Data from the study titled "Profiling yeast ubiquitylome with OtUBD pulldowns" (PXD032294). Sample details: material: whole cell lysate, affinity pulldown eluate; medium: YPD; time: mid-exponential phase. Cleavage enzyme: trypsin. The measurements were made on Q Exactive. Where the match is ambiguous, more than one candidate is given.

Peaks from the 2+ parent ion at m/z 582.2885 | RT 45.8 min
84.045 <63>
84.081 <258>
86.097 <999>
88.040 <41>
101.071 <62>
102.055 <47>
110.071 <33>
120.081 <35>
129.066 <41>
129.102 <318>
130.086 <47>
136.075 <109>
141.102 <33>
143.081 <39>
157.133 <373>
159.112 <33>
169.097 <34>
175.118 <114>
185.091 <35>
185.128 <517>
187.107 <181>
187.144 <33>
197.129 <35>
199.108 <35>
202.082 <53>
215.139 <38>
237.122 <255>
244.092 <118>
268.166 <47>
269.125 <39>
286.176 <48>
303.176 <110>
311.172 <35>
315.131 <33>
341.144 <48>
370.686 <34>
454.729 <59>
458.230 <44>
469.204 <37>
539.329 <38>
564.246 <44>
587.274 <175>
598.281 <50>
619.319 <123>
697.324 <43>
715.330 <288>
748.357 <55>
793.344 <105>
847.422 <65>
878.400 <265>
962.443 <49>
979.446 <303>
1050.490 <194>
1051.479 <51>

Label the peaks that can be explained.
187.107 → y2
458.230 → y4
587.274 → y5
715.330 → y6
878.400 → y7
979.446 → y8
1050.490 → y9
185.128 → b2
286.176 → b3
169.097 → y2-H2O
697.324 → y6-H2O
268.166 → b3-H2O
157.133 → a2
84.045 → imm E-H2O
86.097 → imm L/I
88.040 → imm D
101.071 → imm Q
102.055 → imm E
136.075 → imm Y

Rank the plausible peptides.
IATYQERDPA (confidence 99%)

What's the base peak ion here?
m/z 86.097 corresponds to imm L/I, i.e. the immonium ion of leucine or isoleucine.